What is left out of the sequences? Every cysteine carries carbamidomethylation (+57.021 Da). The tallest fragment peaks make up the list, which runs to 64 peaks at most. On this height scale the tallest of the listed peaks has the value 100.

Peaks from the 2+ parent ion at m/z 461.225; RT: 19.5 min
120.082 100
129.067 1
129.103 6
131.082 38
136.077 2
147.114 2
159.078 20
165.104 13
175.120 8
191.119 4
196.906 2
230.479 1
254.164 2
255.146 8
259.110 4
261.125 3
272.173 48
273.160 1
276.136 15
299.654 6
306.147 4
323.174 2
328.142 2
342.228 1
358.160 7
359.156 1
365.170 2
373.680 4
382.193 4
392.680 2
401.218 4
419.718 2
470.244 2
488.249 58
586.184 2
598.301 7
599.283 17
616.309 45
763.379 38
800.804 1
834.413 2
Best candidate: SAFQSEPR (prob. 0.99)
Modifications: none; Molecular formula: C39H60N12O14; Calculated monoisotopic mass: 920.4352 Da; Intensity explained: 87%; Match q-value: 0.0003; Precursor neutral mass: 920.435 Da; Termini: one end was not made by the enzyme; Residues the ladder does not order: none
Fragment annotation:
ion	m/z
y1	175.120
y2	272.173
y3	401.218
y4	488.249
y5	616.309
y6	763.379
y6++	382.193
y7	834.413
b2	159.078
b3	306.147
y2-H2O	254.164
y2-NH3	255.146
y4-H2O	470.244
y5-H2O	598.301
y5-NH3	599.283
y5-H2O++	299.654
y6-NH3++	373.680
a2	131.082
int. FQ	276.136
imm. F	120.082

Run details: Digested with trypsin. MS2 spectra: HCD, acquired on Orbitrap Exploris 480.